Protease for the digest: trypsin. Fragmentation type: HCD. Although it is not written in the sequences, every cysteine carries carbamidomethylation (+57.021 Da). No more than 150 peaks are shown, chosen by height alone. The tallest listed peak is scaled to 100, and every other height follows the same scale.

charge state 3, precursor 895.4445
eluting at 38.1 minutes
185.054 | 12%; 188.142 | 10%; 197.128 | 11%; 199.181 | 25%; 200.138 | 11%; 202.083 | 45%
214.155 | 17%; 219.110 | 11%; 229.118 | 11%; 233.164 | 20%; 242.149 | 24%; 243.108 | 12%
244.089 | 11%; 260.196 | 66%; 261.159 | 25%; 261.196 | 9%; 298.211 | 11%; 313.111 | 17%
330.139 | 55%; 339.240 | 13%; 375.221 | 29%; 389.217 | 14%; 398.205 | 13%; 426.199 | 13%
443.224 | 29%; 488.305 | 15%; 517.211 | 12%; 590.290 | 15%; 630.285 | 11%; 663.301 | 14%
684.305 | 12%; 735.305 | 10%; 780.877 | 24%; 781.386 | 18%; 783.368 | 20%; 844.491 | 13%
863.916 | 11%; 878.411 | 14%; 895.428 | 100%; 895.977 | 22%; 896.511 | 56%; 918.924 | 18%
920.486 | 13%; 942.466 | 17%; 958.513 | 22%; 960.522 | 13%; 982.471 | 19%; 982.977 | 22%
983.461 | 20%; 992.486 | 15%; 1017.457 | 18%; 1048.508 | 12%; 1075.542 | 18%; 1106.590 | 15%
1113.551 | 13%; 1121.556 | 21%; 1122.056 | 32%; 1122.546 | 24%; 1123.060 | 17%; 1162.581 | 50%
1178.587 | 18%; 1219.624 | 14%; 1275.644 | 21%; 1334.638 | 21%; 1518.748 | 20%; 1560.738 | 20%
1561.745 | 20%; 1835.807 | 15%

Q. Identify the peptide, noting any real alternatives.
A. SNQLFIQEFDKDNFNENIIDIK, 99%

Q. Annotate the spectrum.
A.
y2 260.196
b3 330.139
b2 202.083
y18++ 13C 1122.056
y3 375.221
b4 443.224
LF internal 261.159
y13-NH3++ 780.877
QL internal 242.149
y16-H2O++ 13C 982.977
y8 958.513
y18++ 1121.556
y11 1334.638
LF-CO internal 233.164
y13-NH3 13C 1561.745
y13-NH3 1560.738
y16-H2O++ 982.471
y15-NH3++ 918.924
b3-NH3 313.111
b8-H2O 942.466
QL-CO internal 214.155
b5 590.290
y4 488.305
y10 1219.624
QLF internal 389.217
b4-NH3 426.199
NQ internal 243.108
b2-NH3 185.054
NE internal 244.089
b14++ 863.916
ID internal 229.118

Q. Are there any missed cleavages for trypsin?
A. Cleavage was missed after K11, for a total of 1.

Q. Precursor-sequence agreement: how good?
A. Against the calculated m/z of 895.4449, the error is -0.5 ppm.